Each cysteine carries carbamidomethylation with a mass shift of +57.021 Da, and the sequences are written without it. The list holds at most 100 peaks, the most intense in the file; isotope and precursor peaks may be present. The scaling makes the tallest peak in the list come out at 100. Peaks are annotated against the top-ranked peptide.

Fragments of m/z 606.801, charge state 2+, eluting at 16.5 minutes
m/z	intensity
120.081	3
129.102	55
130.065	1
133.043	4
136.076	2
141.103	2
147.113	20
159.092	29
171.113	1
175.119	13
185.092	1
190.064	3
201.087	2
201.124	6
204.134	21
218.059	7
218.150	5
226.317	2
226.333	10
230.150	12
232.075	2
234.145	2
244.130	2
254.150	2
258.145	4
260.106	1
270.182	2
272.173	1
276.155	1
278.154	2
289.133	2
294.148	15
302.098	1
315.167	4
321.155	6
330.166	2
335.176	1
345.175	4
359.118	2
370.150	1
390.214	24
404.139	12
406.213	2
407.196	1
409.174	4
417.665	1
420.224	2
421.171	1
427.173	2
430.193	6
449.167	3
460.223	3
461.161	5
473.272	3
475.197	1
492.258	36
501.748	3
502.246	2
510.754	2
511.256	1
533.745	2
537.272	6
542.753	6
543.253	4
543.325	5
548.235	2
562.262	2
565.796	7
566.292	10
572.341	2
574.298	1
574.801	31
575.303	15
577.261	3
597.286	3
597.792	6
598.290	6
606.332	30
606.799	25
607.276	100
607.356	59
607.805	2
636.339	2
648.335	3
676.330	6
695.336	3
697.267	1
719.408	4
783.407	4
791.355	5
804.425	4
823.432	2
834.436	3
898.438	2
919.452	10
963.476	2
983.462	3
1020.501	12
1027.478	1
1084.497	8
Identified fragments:
147.113  y1 +K
294.148  y2 +M[+15.9949]
409.174  y3 +N[+0.9840]
537.272  y4 +K
636.339  y5 +V
783.407  y6 +F
898.438  y7 +D
1027.478  y8 +E
1084.497  y9 +G
542.753  y9(2+)
315.167  b3 +KGE
430.193  b4 +D
577.261  b5 +F
289.133  b5(2+)
676.330  b6 +V
804.425  b7 +K
919.452  b8 +N[+0.9840]
533.745  b9(2+) +M[+15.9949]
129.102  y1-H2O
230.150  y2-CH4SO
345.175  y3-CH4SO
473.272  y4-CH4SO
572.341  y5-CH4SO
719.408  y6-CH4SO
834.436  y7-CH4SO
963.476  y8-CH4SO
1020.501  y9-CH4SO
510.754  y9-CH4SO(2+)
648.335  a6
574.801  precursor-CH4SO(2+)
597.792  precursor-H2O(2+)
598.290  precursor-NH3(2+)
606.799  precursor(2+)
302.098  int GED
449.167  int GEDF
120.081  immonium F
511.256  y9-CH4SO(2+) isotope
543.253  y9(2+) isotope
575.303  precursor-CH4SO(2+) isotope
Putative IDs:
1. KGEDFVKN[+0.9840]M[+15.9949]K: 99%
Chemical formula: C52H85N13O18S
Precursor neutral mass: 1211.587 Da

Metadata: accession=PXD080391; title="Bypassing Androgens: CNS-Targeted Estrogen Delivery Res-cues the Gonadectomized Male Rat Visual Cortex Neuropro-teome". Sample species: Rattus norvegicus. The sample: strain: Brown Norway; material: visual cortex. Proteins were digested with trypsin. Instrument = Orbitrap Exploris 480.